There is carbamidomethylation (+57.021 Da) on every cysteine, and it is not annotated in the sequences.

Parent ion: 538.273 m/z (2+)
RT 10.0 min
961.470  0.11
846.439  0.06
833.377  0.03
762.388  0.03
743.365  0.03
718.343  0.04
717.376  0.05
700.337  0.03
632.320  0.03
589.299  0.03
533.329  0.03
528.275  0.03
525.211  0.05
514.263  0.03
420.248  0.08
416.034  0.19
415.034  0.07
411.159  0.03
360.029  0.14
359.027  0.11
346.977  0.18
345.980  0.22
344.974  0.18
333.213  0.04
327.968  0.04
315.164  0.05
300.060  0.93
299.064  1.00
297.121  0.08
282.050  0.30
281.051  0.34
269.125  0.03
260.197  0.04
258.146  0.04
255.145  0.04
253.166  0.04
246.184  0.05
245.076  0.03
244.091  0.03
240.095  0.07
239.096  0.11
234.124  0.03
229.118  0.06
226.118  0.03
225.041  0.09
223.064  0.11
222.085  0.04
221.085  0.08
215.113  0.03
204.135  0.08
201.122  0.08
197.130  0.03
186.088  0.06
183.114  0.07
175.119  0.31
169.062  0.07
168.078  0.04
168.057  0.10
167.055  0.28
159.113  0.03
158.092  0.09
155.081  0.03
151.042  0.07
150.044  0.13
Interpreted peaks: {"y2": 246.184, "y3": 333.213, "y4": 420.248, "y5": 533.329, "y7": 762.388, "b2": 186.088, "b2-H2O": 168.078, "b2-NH3": 169.062, "b3-NH3": 297.121, "b4-H2O": 411.159, "b5-H2O": 525.211, "a2": 158.092}
Candidates, best first:
1. QGQDNLSSVK (confidence 0.90)
Modified residues: none
Intensity explained: 9%
Protein: Endoplasmic reticulum resident protein 29 (ERP29, P30040)
Residues: 183-192

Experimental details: The origin of the sample is Homo sapiens. Sample conditions: material: chorionic villus. Digestion protease: trypsin. Note that the instrument was Q Exactive.